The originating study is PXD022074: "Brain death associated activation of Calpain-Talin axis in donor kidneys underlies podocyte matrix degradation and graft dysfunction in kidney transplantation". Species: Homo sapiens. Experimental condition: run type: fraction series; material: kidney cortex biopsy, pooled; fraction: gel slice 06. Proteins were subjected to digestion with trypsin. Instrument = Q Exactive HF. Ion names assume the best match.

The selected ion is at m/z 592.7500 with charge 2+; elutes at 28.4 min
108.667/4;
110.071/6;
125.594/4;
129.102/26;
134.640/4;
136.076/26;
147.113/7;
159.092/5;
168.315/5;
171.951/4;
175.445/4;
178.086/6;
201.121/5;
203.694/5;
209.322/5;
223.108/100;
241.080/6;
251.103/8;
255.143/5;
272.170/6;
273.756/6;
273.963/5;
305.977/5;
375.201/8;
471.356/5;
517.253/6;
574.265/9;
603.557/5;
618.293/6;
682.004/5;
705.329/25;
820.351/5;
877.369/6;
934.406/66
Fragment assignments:
272.170,y2 +PR
517.253,y5 +GGM
618.293,y6 +T
705.329,y7 +S
820.351,y8 +D
877.369,y9 +G
934.406,y10 +G
251.103,b2 +SY
255.143,y2-NH3
223.108,a2
136.076,immonium Y
Ranked matches:
* SYGGDSTGGMPR: 90%
Molecular formula: C47H73N15O19S
Theoretical neutral mass: 1183.4928 Da
Error: -6.2 ppm
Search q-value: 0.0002
Protein: Papilin (PAPLN, O95428)
Location: 684-695
Organism: Homo sapiens
Observed mass: 1183.485 Da